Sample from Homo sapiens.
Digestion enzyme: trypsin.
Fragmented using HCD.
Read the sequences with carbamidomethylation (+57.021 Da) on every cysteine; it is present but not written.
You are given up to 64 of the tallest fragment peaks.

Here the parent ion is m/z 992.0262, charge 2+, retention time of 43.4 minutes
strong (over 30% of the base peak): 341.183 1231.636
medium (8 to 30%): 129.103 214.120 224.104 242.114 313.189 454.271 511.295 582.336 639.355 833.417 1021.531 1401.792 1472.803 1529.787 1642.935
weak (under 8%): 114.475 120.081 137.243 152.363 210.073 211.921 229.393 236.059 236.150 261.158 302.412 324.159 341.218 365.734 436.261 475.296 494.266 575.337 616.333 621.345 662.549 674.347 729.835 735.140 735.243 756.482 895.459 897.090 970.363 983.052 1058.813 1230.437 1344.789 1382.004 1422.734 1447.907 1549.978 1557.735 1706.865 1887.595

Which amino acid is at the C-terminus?
Lysine (K).

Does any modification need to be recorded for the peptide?
Yes, this peptide carries acetylation on the N-terminus.

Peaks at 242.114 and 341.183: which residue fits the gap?
The separation is 99.069, consistent with valine (V) at residue mass 99.068.

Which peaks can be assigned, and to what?
261.158  y2
475.296  y4
833.417  y7
1231.636  y11
616.333  y11(2+)
1472.803  y14
1529.787  y15
242.114  b2
341.183  b3
454.271  b4
511.295  b5
582.336  b6
639.355  b7
129.103  y1-18
224.104  b2-18
324.159  b3-17
436.261  b4-18
494.266  b5-17
621.345  b7-18
214.120  a2
313.189  a3
983.052  precursor-18(2+)

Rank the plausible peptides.
(ac)-QAVLGAGLPISTPCTTINK
Estimated confidence: 99%

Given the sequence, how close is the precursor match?
The theoretical value, m/z 992.0326, yields a relative error of -6.5 ppm.

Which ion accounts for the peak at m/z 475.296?
At m/z 475.296 the ion is y4, which denotes the last 4 residues (TINK), charge 1+.